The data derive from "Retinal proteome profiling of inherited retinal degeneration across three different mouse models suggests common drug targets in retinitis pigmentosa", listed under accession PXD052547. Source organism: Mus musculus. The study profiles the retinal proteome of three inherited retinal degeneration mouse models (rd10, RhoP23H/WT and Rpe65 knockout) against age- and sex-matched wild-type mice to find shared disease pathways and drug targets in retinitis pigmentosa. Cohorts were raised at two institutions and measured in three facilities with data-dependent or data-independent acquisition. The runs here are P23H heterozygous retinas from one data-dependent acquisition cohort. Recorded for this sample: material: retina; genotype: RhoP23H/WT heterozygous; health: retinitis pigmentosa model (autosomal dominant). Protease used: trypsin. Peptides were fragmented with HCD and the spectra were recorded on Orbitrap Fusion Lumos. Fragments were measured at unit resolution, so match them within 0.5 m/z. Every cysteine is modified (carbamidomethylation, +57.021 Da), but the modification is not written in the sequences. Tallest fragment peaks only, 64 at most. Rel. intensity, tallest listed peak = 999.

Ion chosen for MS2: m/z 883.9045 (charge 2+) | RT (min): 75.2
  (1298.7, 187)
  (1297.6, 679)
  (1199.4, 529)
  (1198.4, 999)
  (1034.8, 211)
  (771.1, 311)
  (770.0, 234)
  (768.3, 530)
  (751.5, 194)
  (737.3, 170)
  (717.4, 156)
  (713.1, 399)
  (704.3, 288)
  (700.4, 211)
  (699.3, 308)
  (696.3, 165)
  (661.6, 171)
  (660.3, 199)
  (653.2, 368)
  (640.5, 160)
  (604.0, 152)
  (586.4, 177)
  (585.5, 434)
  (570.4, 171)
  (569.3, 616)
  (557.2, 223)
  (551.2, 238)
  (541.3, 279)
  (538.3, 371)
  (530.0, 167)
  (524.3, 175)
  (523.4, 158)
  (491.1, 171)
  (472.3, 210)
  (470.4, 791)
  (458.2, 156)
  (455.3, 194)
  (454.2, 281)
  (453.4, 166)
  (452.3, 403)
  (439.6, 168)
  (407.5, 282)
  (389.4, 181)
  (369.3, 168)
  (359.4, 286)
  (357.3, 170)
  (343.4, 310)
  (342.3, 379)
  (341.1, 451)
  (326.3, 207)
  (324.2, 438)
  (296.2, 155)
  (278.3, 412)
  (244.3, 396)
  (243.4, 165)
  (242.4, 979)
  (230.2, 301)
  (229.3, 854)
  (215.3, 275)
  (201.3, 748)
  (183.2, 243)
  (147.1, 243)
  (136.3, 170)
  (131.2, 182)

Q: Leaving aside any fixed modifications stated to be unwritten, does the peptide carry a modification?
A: No, none.

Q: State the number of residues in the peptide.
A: The peptide has 15 residues.

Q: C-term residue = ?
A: Lysine, written K.

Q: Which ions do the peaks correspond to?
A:
147.1: y1
201.3: a2
229.3: b2
278.3: y2
324.2: b3-H2O
407.5: y3
452.3: b4-H2O
470.4: b4
538.3: y4
541.3: a5
551.2: b5-H2O
569.3: b5
570.4: b5 M+1
653.2: y5
737.3: b7-H2O
768.3: y6
770.0: y13++
1198.4: y10
1199.4: y10 M+1
1297.6: y11
1298.7: y11 M+1

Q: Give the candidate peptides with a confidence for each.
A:
- EVLQVGEMIDDMEMK 99%